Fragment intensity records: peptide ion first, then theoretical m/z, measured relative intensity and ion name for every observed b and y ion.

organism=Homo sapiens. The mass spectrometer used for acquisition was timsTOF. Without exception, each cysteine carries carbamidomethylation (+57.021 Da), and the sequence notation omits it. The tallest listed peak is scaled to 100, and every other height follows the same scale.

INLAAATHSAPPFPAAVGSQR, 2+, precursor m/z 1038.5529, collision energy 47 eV
655.377 | 100 = b7; 950.505 | 32 = b10;
1029.548 | 78 = y10; 1126.600 | 41 = y11;
1197.637 | 50 = y12; 1284.670 | 68 = y13;
1522.776 | 60 = y15

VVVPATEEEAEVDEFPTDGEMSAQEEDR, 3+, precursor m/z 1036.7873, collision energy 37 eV
298.213 | 60 = b3; 466.302 | 25 = b5;
548.231 | 44 = y4; 567.350 | 29 = b6;
576.235 | 100 = y10++; 676.290 | 14 = y5;
732.799 | 69 = y13++; 747.327 | 21 = y6;
806.333 | 36 = y14++; 825.435 | 18 = b8;
834.359 | 27 = y7; 870.854 | 69 = y15++;
954.478 | 36 = b9; 965.399 | 18 = y8;
1042.423 | 36 = y18++; 1142.463 | 28 = y20++;
1151.463 | 19 = y10; 1154.558 | 17 = b11;
1253.626 | 26 = b12; 1266.490 | 25 = y11;
1406.075 | 22 = y25++; 1464.591 | 22 = y13;
1497.696 | 23 = b14

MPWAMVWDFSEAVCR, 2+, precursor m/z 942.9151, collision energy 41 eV
335.150 | 27 = y2; 415.180 | 43 = b3;
434.218 | 100 = y3; 486.217 | 45 = b4;
617.257 | 98 = b5; 634.298 | 74 = y5;
716.326 | 74 = b6; 721.330 | 46 = y6;
868.398 | 56 = y7; 902.405 | 67 = b7;
983.425 | 78 = y8; 1169.504 | 52 = y9;
1268.573 | 42 = y10; 1399.613 | 21 = y11;
1470.650 | 34 = y12

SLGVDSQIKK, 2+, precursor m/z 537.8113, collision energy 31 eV
201.123 | 32 = b2; 258.145 | 11 = b3;
275.208 | 9 = y2; 357.213 | 18 = b4;
388.292 | 9 = y3; 472.240 | 13 = b5;
516.350 | 27 = y4; 559.272 | 17 = b6;
603.382 | 32 = y5; 687.331 | 15 = b7;
718.409 | 57 = y6; 800.415 | 27 = b8;
817.478 | 39 = y7; 874.499 | 100 = y8

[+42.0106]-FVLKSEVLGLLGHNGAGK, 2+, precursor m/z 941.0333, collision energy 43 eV
402.239 | 47 = b3; 583.295 | 86 = y6;
640.316 | 50 = y7; 753.400 | 100 = y8;
1128.666 | 54 = b10; 1298.772 | 51 = b12;
1351.733 | 51 = y14

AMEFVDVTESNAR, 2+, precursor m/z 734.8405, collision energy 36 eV
332.127 | 100 = b3; 360.199 | 28 = y3;
447.231 | 23 = y4; 479.196 | 29 = b4;
576.274 | 36 = y5; 578.264 | 20 = b5;
677.321 | 86 = y6; 693.291 | 25 = b6;
776.390 | 22 = y7; 792.360 | 23 = b7;
891.417 | 78 = y8; 893.407 | 25 = b8;
990.485 | 27 = y9; 1109.482 | 14 = b10;
1137.553 | 19 = y10; 1266.596 | 34 = y11

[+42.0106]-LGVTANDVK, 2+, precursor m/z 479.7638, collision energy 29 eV
213.123 | 61 = b2; 361.208 | 36 = y3;
475.251 | 55 = y4; 546.288 | 35 = y5;
598.320 | 47 = b6; 647.336 | 100 = y6;
746.404 | 45 = y7; 803.426 | 31 = y8;
812.415 | 53 = b8

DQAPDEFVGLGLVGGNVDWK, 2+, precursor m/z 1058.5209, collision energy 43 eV
244.093 | 55 = b2; 315.130 | 12 = b3;
333.192 | 100 = y2; 412.183 | 45 = b4;
448.219 | 25 = y3; 547.287 | 21 = y4;
656.252 | 17 = b6; 661.330 | 22 = y5;
718.352 | 48 = y6; 775.373 | 99 = y7;
803.321 | 32 = b7; 874.442 | 49 = y8;
902.389 | 69 = b8; 959.411 | 23 = b9;
987.526 | 42 = y9; 1044.547 | 41 = y10;
1072.495 | 39 = b10; 1129.516 | 43 = b11;
1157.631 | 20 = y11; 1214.653 | 39 = y12;
1242.600 | 26 = b12; 1313.721 | 27 = y13;
1341.668 | 24 = b13; 1460.790 | 33 = y14

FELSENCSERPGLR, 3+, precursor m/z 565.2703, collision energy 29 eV
277.118 | 8 = b2; 390.202 | 7 = b3;
407.730 | 13 = y7++; 442.277 | 9 = y4;
487.745 | 12 = y8++; 544.767 | 14 = y9++;
598.378 | 6 = y5; 609.288 | 26 = y10++;
652.804 | 89 = y11++; 709.346 | 100 = y12++;
773.868 | 18 = y13++

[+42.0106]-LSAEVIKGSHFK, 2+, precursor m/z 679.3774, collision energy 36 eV
243.134 | 34 = b2; 518.272 | 36 = y4;
655.366 | 17 = b6; 703.389 | 100 = y6;
816.473 | 16 = y7

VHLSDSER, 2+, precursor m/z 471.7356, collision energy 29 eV
237.135 | 34 = b2; 350.219 | 26 = b3;
391.194 | 15 = y3; 506.221 | 11 = y4;
552.278 | 23 = b5; 593.253 | 100 = y5;
639.310 | 17 = b6; 706.337 | 73 = y6;
843.396 | 13 = y7

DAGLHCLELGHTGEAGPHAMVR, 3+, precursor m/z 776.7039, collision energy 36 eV
244.093 | 29 = b3; 419.721 | 47 = y8++;
494.236 | 55 = b5; 602.282 | 66 = b11++;
631.807 | 37 = y12++; 652.806 | 100 = b12++;
660.317 | 70 = y13++; 681.317 | 33 = b13++;
710.377 | 64 = y6; 716.859 | 95 = y14++;
767.350 | 59 = b7; 767.398 | 27 = y7;
781.357 | 13 = b15++; 781.381 | 71 = y15++;
837.923 | 62 = y16++; 838.435 | 34 = y8;
858.394 | 20 = b17++; 917.938 | 67 = y17++;
967.478 | 31 = y9; 986.467 | 22 = y18++;
1009.477 | 37 = b9; 1024.499 | 15 = y10;
1066.499 | 35 = b10; 1077.496 | 27 = b21++;
1125.547 | 22 = y11; 1203.557 | 23 = b11;
1262.606 | 23 = y12

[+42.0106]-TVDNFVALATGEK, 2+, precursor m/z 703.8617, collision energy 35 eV
333.177 | 38 = y3; 358.161 | 74 = b3;
434.225 | 52 = y4; 472.204 | 34 = b4;
505.262 | 95 = y5; 618.346 | 30 = y6;
619.272 | 44 = b5; 689.383 | 57 = y7;
718.341 | 24 = b6; 788.451 | 100 = y8;
789.378 | 39 = b7; 935.520 | 41 = y9;
1049.563 | 46 = y10; 1164.589 | 43 = y11